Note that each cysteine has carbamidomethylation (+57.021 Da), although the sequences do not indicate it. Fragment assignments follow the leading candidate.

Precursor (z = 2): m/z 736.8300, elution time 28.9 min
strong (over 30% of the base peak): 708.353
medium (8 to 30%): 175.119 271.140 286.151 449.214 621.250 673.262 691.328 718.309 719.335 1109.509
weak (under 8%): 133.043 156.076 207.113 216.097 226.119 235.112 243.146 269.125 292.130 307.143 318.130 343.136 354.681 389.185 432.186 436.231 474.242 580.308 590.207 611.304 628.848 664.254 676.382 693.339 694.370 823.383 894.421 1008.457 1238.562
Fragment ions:
175.119,y1
207.113,a2
216.097,int. TN
235.112,b2
318.130,int. SET
354.681,y6^2
474.242,y4
611.304,y5
691.328,y6-NH3
708.353,y6
823.383,y7
894.421,y8
1008.457,y9
1109.509,y10
1238.562,y11
Proposed sequence: FSETNADPHNANR
Confidence: 99%
Other possibilities: none
Chemical formula: C60H89N21O23; Residues whose order the peaks leave open: F1-S2, N10-N12

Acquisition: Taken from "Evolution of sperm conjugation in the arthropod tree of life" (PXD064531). Sample conditions: organism: Cuerna striata; material: spermatostyles (pooled from several males); extract: SDS-PAGE gel slice, in-gel tryptic digest; fraction: gel slice 4. The protease here was trypsin. Mass spectrometer used: Orbitrap Fusion Lumos.